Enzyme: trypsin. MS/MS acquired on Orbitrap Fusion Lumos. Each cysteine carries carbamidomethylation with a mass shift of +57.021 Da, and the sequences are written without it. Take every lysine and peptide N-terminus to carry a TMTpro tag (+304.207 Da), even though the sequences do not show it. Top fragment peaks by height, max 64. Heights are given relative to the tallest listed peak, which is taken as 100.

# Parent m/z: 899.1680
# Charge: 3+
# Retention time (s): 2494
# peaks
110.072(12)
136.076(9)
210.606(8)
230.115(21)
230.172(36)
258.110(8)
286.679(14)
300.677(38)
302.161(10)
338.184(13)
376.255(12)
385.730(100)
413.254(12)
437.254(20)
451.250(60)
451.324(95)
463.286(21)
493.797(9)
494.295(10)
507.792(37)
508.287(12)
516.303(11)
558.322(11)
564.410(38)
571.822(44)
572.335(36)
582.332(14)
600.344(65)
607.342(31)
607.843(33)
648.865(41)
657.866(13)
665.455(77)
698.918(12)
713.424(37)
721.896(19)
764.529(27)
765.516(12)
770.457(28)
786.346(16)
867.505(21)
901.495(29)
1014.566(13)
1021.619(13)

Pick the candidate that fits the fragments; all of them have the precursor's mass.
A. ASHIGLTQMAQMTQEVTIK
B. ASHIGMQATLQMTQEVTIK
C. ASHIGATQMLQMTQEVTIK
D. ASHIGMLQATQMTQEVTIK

Answer: D
Looking at matched b and y ions, we get 14 for A, 16 for B, 14 for C and 20 for D.

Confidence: confident
Annotated peaks: y1 451.324; y2 564.410; y3 665.455; y4 764.529; y6 1021.619; b1 376.255; b2 463.286; b3 600.344; b3(2+) 300.677; b4 713.424; b5 770.457; b5(2+) 385.730; b6 901.495; b6(2+) 451.250; b7 1014.566; b7(2+) 507.792; b8(2+) 571.822; b9(2+) 607.342; b10(2+) 657.866; b11(2+) 721.896; b3-18 582.332; b10-18(2+) 648.865; internal TQ 230.115; internal QE 258.110; internal SHI 338.184; Imm-H 110.072; b9(2+) isotope 607.843